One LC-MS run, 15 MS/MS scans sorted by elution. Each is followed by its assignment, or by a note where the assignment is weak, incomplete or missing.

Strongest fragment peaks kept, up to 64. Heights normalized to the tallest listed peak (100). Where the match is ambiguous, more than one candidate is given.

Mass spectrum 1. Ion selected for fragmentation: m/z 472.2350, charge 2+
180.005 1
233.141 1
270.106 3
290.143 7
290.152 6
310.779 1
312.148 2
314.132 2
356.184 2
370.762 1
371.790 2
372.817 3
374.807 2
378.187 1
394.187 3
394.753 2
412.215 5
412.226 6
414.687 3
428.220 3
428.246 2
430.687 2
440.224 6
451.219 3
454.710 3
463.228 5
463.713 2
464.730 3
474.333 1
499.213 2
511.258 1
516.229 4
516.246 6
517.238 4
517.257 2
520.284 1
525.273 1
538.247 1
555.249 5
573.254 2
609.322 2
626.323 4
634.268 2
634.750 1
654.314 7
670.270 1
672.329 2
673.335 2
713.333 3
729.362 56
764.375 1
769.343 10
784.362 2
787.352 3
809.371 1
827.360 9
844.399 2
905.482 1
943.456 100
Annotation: 290.143 (y2), 516.246 (y4), 672.329 (y5), 729.362 (y6), 844.399 (y7), 428.220 (b4), 525.273 (b5), 654.314 (b6), 769.343 (b7), 499.213 (y4-NH3), 356.184 (y6-H2O²⁺), 827.360 (y7-NH3), 626.323 (a6), 463.228 (p-H2O²⁺), 463.713 (p-NH3²⁺), 943.456 (p), 440.224 (int(GRPE))
Rank 1: VDGRPEDR [very strong, 99%]
PTMs: none; Chemical formula: C37H62N14O15; Intensity explained: 70%; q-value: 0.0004; Protein: prephenate dehydratase (CCNA_03028, A0A0H3CAK0); Species: Caulobacter vibrioides; Peptide ends: one end was not made by the enzyme; Order not fixed by the main ion series: none

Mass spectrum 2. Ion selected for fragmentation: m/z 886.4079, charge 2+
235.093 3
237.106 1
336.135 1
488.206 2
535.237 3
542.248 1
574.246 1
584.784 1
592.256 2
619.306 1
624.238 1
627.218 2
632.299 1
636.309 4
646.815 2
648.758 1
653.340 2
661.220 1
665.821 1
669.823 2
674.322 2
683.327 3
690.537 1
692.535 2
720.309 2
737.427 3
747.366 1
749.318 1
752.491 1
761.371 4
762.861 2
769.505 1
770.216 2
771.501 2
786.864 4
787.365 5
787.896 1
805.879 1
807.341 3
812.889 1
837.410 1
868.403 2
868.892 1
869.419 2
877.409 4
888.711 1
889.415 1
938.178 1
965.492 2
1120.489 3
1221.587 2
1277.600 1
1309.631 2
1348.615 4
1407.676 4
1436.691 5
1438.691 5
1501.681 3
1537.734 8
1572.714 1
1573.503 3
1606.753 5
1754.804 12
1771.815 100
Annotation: 235.093 (y2), 336.135 (y3), 535.237 (y6), 592.256 (y7), 720.309 (y9), 807.341 (y10), 1572.714 (y17), 786.864 (y17²⁺), 653.340 (b6), 965.492 (b9), 619.306 (b13²⁺), 683.327 (b15²⁺), 1436.691 (b16), 1537.734 (b17), 812.889 (b18²⁺), 574.246 (y7-H2O), 636.309 (b6-NH3), 1348.615 (b15-NH3), 674.322 (b15-H2O²⁺), 1606.753 (b18-H2O), 877.409 (p-H2O²⁺), 1771.815 (p), 787.365 (y17²⁺ iso1)
Rank 1: QAPAERPQSSGAGAGATSE [very strong, 99%]
PTMs: none; Chemical formula: C70H114N24O30; Intensity explained: 66%; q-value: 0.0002; Protein: TonB-dependent outer membrane receptor (CCNA_01034, A0A0H3C8G9); Species: Caulobacter vibrioides; Peptide ends: one end was not made by the enzyme; Order not fixed by the main ion series: Q1-A2, P3-R6, P7-S9, G11-A12, A14-G15

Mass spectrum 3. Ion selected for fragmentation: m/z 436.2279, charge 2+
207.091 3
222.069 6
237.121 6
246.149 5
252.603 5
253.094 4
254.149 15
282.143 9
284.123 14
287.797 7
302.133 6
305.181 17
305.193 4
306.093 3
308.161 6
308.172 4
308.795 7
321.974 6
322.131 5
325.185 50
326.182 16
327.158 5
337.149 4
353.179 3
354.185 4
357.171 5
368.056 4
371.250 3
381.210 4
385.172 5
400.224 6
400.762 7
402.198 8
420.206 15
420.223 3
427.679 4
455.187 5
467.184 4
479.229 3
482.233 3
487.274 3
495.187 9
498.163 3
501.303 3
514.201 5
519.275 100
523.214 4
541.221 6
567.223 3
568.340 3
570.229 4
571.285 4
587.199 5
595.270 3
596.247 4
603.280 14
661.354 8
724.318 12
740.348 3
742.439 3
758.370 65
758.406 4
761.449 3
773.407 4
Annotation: 305.181 (y3), 420.206 (y4), 519.275 (y5), 661.354 (y7), 758.370 (y8), 282.143 (b3), 353.179 (b4), 402.198 (y4-H2O), 740.348 (y8-H2O), 254.149 (a3), 325.185 (a4), 284.123 (int(VDS-H2O)), 302.133 (int(VDS))
Rank 1: ID[-18.0106]AAVDSAK [strong, 90%]
PTMs: dehydration on D2; Chemical formula: C37H62N10O14; Intensity explained: 55%; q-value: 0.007; Protein: 2-oxoglutarate-dependent ethylene/succinate-forming enzyme (CCNA_00200, A0A0H3C4P2); Species: Caulobacter vibrioides; Order not fixed by the main ion series: S7-K9

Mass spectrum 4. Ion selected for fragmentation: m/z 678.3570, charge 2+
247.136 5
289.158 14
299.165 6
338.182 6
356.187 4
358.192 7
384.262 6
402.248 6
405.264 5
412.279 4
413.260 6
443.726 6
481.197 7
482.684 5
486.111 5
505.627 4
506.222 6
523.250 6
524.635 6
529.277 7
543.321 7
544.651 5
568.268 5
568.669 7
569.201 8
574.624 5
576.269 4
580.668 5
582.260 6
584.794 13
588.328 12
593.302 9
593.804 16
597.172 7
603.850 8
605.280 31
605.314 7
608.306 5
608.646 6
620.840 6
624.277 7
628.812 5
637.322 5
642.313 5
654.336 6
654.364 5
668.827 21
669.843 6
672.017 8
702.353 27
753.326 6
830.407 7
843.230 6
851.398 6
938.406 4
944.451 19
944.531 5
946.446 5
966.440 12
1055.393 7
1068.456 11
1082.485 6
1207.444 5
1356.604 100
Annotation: 289.158 (y2), 402.248 (y3), 702.353 (y6), 830.407 (y7), 944.451 (y8), 529.277 (y9²⁺), 593.302 (y10²⁺), 628.812 (y11²⁺), 654.364 (b6), 584.794 (y10-NH3²⁺), 637.322 (b6-NH3), 669.843 (p-NH3²⁺)
Rank 1: VAQINQDGQLNR [very strong, 99%]
PTMs: none; Chemical formula: C55H94N20O20; Intensity explained: 21%; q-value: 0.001; Protein: TonB-dependent outer membrane receptor ChvT (chvT, A0A0H3CCA6); Species: Caulobacter vibrioides; Peptide ends: one end was not made by the enzyme; Order not fixed by the main ion series: D7-Q9, N11-R12

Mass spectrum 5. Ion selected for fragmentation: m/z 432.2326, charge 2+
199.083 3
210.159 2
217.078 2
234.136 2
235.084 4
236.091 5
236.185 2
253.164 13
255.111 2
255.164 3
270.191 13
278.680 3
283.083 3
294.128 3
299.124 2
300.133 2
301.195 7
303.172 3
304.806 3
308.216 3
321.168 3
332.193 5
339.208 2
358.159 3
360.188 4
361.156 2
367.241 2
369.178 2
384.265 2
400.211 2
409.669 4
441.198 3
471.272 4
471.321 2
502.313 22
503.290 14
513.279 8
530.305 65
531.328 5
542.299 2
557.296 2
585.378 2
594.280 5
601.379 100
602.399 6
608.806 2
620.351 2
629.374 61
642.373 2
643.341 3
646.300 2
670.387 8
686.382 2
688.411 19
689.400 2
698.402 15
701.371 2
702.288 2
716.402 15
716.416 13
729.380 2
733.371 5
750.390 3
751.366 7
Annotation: 594.280 (y5), 750.390 (y6), 270.191 (b2), 367.241 (b3), 530.305 (b4), 629.374 (b5), 716.416 (b6), 217.078 (y2-H2O), 253.164 (b2-NH3), 513.279 (b4-NH3), 698.402 (b6-H2O), 502.313 (a4), 601.379 (a5), 688.411 (a6), 360.188 (int(PYV))
Rank 1: IRPYVSE [very strong, 99%]
PTMs: none; Chemical formula: C39H62N10O12; Intensity explained: 66%; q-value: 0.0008; Protein: Quinone oxidoreductase (CCNA_00095, A0A0H3C4H1); Species: Caulobacter vibrioides; Peptide ends: one end was not made by the enzyme; Order not fixed by the main ion series: none

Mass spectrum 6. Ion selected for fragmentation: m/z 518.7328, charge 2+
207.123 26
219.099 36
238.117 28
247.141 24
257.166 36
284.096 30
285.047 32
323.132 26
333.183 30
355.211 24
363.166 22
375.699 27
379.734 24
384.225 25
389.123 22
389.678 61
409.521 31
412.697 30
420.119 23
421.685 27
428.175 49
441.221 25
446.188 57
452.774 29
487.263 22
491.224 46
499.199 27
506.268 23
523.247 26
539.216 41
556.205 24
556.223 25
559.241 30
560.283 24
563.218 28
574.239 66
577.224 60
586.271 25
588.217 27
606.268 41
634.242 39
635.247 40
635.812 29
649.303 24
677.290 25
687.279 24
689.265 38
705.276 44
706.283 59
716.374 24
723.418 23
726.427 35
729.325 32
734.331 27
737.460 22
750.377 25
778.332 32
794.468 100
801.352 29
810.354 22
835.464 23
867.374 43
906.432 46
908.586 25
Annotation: 219.099 (y2), 563.218 (b5), 634.242 (b6), 705.276 (b7), 687.279 (b7-H2O), 801.352 (b8-NH3), 677.290 (a7)
Rank 1: MQSTDAALAE [moderate, 65%]

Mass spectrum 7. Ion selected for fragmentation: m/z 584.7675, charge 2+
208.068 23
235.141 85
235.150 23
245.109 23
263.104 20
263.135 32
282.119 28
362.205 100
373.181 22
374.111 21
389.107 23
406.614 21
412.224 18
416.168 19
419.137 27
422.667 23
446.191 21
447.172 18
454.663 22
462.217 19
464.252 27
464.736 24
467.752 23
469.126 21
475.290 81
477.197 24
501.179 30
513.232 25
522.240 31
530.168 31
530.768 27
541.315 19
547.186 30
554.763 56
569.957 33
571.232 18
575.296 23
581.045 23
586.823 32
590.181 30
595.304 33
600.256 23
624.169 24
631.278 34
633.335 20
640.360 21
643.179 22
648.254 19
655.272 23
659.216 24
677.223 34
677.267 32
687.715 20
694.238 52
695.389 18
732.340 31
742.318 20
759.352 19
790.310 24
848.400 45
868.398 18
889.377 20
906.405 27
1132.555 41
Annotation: no assignments
Rank 1: not identified

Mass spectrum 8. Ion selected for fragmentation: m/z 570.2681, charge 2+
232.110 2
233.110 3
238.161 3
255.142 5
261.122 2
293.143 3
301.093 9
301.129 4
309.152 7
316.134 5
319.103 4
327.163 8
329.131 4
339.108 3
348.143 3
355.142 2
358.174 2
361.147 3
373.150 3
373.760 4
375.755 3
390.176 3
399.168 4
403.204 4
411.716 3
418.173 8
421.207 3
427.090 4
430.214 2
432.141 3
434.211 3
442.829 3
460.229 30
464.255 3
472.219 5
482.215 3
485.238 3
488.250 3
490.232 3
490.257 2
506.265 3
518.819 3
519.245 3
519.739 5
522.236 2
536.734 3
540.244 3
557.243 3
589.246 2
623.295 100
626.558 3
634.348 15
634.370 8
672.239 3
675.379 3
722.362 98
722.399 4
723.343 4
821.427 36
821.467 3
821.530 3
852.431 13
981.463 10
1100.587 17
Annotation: 403.204 (y3), 460.229 (y4), 623.295 (y5), 722.362 (y6), 821.427 (y7), 981.463 (y8), 319.103 (b3), 418.173 (b4), 255.142 (y2-NH3), 301.093 (b3-H2O), 390.176 (a4), 522.236 (int(C[+57.0215]VVY))
Rank 1: ASC[+57.0215]VVYGMPR [very strong, 99%]
PTMs: carbamidomethylation on C3; Chemical formula: C48H78N14O14S2; Intensity explained: 60%; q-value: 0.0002; Protein: Protein-glutamate methylesterase/protein-glutamine glutaminase 1 (cheB1, O87717); Species: Caulobacter vibrioides; Peptide ends: one end was not made by the enzyme; Order not fixed by the main ion series: A1-S2, M8-R10

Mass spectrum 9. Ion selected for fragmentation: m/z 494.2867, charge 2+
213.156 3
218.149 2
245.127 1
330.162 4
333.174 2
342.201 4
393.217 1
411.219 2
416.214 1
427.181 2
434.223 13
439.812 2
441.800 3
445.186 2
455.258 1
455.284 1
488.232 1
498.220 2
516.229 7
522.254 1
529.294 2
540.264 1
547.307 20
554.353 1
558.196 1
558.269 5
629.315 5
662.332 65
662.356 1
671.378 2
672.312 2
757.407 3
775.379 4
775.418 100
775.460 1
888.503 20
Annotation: 218.149 (y2), 333.174 (y3), 434.223 (y4), 547.307 (y5), 662.332 (y6), 775.418 (y7), 888.503 (y8), 213.156 (b2), 554.353 (b5), 416.214 (y4-H2O), 529.294 (y5-H2O), 757.407 (y7-H2O), 330.162 (int(N[+0.9840]LT)), 342.201 (int(LIN[+0.9840])), 455.284 (int(LIN[+0.9840]L))
Rank 1: VLIN[+0.9840]LTDAK [very strong, 99%]
PTMs: deamidation on N4; Chemical formula: C44H78N10O15; Intensity explained: 84%; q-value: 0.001; Protein: TonB-dependent outer membrane receptor ChvT (chvT, A0A0H3CCA6); Species: Caulobacter vibrioides; Order not fixed by the main ion series: A8-K9

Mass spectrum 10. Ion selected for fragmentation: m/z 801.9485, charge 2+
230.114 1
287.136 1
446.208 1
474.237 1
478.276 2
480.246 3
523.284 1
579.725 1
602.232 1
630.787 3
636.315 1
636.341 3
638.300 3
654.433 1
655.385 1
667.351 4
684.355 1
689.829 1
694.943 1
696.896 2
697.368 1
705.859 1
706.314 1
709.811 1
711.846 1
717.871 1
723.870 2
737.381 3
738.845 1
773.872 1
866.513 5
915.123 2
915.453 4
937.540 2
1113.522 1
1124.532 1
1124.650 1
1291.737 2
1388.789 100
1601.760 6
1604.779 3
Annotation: no assignments
Rank 1: no peptide assigned

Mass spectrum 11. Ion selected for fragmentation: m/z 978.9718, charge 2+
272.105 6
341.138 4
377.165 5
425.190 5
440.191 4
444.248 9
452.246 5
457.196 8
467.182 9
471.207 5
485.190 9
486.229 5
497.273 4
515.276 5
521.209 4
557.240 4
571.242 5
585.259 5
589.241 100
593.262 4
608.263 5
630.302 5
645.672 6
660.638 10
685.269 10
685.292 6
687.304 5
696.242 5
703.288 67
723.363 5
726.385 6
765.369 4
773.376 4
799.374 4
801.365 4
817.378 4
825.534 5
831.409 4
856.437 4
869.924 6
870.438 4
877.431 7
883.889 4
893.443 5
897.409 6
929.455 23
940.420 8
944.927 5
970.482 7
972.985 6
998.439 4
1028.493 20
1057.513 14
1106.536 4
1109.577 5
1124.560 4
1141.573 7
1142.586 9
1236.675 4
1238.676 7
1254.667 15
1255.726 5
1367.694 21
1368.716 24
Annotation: 377.165 (y4), 589.241 (y6), 703.288 (y7), 929.455 (y9), 1057.513 (y10), 444.248 (b5), 515.276 (b6), 630.302 (b7), 801.365 (b9), 1028.493 (b11), 1141.573 (b12), 1254.667 (b13), 1368.716 (b14), 571.242 (y6-H2O), 685.269 (y7-H2O), 497.273 (b6-H2O), 1124.560 (b12-NH3), 1236.675 (b13-H2O), 773.376 (a9), 970.482 (p-NH3²⁺), 1142.586 (b12 iso1)
Rank 1: TGAITADGNVQLINPDGTAE [very strong, 99%]
PTMs: none; Chemical formula: C81H133N23O33; Intensity explained: 58%; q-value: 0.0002; Protein: LPS-assembly protein LptD (lptD, A0A0H3CA88); Species: Caulobacter vibrioides; Peptide ends: one end was not made by the enzyme; Order not fixed by the main ion series: T1-T5, G8-N9, P15-D16, G17-E20

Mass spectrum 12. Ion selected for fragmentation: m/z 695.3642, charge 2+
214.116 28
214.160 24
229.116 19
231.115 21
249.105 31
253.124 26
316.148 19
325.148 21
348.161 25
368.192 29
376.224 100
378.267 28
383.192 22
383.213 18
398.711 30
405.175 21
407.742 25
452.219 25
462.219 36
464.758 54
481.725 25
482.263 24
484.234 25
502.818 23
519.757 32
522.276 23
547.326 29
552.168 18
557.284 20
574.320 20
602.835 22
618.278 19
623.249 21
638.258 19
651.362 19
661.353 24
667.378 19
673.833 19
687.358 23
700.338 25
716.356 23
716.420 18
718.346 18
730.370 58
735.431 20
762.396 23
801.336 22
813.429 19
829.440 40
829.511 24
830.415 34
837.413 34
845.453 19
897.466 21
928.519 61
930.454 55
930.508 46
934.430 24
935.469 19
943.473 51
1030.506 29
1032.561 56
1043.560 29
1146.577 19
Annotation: 249.105 (y2), 462.219 (y4), 943.473 (y9), 376.224 (b3), 730.370 (b7), 829.440 (b8), 928.519 (b9), 383.192 (int(PDAV)), 482.263 (int(PDAVV))
Rank 1: VLYAPDAVVNVTE [very strong, 99%]
PTMs: none; Chemical formula: C63H100N14O21; Intensity explained: 23%; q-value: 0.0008; Protein: Quinone oxidoreductase (CCNA_00809, A0A0H3C6C3); Species: Caulobacter vibrioides; Peptide ends: one end was not made by the enzyme; Order not fixed by the main ion series: V1-Y3, P5-A7, N10-V11, T12-E13

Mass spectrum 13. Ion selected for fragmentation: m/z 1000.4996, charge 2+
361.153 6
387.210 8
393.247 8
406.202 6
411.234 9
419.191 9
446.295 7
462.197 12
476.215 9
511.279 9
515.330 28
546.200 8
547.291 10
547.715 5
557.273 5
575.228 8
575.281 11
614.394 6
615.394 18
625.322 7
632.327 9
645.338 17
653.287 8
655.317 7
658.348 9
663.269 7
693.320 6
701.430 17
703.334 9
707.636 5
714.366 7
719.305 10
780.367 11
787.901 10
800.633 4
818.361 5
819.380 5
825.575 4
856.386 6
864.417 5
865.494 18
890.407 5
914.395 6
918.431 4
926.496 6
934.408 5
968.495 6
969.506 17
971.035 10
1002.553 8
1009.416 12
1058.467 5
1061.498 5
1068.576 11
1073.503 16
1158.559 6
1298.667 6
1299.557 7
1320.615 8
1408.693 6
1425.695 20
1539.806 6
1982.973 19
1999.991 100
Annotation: 515.330 (y5), 614.394 (y6), 701.430 (y7), 1068.576 (y10), 1425.695 (y13), 361.153 (b3), 462.197 (b4), 575.281 (b5), 703.334 (b6), 818.361 (b7), 1299.557 (b11), 1408.693 (y13-NH3), 557.273 (b5-H2O), 914.395 (b8-H2O), 547.291 (a5), 968.495 (p-CH4SO²⁺), 476.215 (int(M[+15.9949]NTL))
Rank 1: VM[+15.9949]NTLQDNGFYSVALVGR [very strong, 99%]
PTMs: oxidation on M2; Chemical formula: C87H138N24O28S; Intensity explained: 26%; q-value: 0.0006; Protein: TonB accessory protein exbD (exbD, A0A0H3C9Q8); Species: Caulobacter vibrioides; Peptide ends: one end was not made by the enzyme; Order not fixed by the main ion series: V1-N3, G9-Y11, A14-R18

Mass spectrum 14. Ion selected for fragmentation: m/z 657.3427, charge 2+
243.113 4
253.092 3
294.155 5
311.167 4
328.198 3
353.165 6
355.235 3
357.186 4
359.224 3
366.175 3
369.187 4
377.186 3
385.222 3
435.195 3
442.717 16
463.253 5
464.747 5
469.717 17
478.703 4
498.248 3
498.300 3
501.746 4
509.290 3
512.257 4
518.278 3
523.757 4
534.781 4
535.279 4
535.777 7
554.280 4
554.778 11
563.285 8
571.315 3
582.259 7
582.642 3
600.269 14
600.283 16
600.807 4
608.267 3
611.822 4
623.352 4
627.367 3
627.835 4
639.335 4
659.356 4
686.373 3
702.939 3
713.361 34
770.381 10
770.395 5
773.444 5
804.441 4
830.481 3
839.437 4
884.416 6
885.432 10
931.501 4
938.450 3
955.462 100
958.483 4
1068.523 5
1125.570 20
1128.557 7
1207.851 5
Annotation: 359.224 (y4), 253.092 (b2), 600.283 (b5), 713.361 (b6), 357.186 (b6²⁺), 770.381 (b7), 884.416 (b8), 442.717 (b8²⁺), 955.462 (b9), 534.781 (b10²⁺), 1125.570 (b11), 563.285 (b11²⁺), 435.195 (b4-H2O), 582.259 (b5-H2O), 938.450 (b9-NH3), 469.717 (b9-NH3²⁺), 554.280 (b11-H2O²⁺), 554.778 (b11-NH3²⁺), 355.235 (int(AIGL)), 535.279 (b10²⁺ iso1)
Rank 1: HDVTFIGNAIGLG [very strong, 99%]
PTMs: none; Chemical formula: C59H92N16O18; Intensity explained: 59%; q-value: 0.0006; Protein: Lipid A 3-O-deacylase PagL (CCNA_03202, A0A0H3CBQ1); Species: Caulobacter vibrioides; Peptide ends: one end was not made by the enzyme; Order not fixed by the main ion series: H1-D2, V3-F5, L12-G13

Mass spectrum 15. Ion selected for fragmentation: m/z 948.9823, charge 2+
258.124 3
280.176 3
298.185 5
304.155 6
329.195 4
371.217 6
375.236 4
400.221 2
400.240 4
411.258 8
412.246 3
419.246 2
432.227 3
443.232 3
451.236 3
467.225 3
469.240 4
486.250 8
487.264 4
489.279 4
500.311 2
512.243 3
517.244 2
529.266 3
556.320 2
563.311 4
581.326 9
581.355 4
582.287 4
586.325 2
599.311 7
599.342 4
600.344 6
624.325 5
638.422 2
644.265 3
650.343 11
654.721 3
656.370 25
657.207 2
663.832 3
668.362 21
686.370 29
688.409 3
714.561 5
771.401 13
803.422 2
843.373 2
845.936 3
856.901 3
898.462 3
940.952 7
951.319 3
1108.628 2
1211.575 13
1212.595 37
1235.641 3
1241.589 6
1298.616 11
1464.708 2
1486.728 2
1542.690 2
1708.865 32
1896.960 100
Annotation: 656.370 (y6), 771.401 (y7), 1211.575 (y11), 1298.616 (y12), 1708.865 (y16), 486.250 (b5), 599.342 (b6), 686.370 (b7), 898.462 (b9), 1241.589 (b12), 400.221 (y3-NH3), 845.936 (y16-H2O²⁺), 581.326 (b6-H2O), 668.362 (b7-H2O), 1896.960 (p), 411.258 (int(PLSL))
Rank 1: TSPLSLSPDDLDPAAIER [strong, 90%]
PTMs: none; Chemical formula: C81H133N21O31; Intensity explained: 58%; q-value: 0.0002; Protein: Elongation factor Ts (tsf, B8GWS2); Species: Caulobacter vibrioides; Peptide ends: one end was not made by the enzyme; Order not fixed by the main ion series: T1-S2, P3-S5, P8-D9, D10-L11, P13-R18

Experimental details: The sample was taken from Caulobacter vibrioides NA1000. Sample details: strain: NA1000; medium: PYE. The protease used was trypsin. Spectra from timsTOF Pro.